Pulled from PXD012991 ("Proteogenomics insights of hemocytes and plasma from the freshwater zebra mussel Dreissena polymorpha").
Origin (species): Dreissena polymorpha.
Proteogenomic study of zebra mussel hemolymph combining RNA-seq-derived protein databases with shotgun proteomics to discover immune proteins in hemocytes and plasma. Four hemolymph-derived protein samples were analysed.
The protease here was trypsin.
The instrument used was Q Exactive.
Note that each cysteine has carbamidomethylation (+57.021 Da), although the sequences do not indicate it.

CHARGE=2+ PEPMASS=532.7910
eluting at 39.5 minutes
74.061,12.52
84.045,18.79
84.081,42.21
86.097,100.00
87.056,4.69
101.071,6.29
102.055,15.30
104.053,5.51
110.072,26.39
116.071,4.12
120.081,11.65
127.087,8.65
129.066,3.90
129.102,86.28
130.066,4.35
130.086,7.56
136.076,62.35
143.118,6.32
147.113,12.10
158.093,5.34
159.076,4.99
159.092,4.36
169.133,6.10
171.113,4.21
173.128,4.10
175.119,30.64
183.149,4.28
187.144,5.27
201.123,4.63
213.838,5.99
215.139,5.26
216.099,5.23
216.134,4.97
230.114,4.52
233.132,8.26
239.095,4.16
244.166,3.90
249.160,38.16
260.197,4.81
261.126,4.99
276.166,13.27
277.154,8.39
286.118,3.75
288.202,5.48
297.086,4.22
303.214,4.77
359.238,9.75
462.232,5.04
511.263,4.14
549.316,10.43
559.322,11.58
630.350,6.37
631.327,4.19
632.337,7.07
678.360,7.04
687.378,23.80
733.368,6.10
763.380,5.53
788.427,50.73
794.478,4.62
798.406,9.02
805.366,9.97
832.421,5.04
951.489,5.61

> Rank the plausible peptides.
LYTGAAEAIR
Assignment confidence: very high, 99%
Next best: none

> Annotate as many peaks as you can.
175.119  y1
288.202  y2
359.238  y3
559.322  y5
630.350  y6
687.378  y7
788.427  y8
951.489  y9
277.154  b2
158.093  y1-NH3
249.160  a2
101.071  int. GA-CO
129.066  int. GA
159.076  int. TG
230.114  int. TGA
74.061  imm. T
84.045  imm. E-H2O
86.097  imm. L/I
102.055  imm. E
136.076  imm. Y

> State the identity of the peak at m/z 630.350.
The annotation at m/z 630.350 is y6, which stands for the last 6 residues (AAEAIR), charge 1+.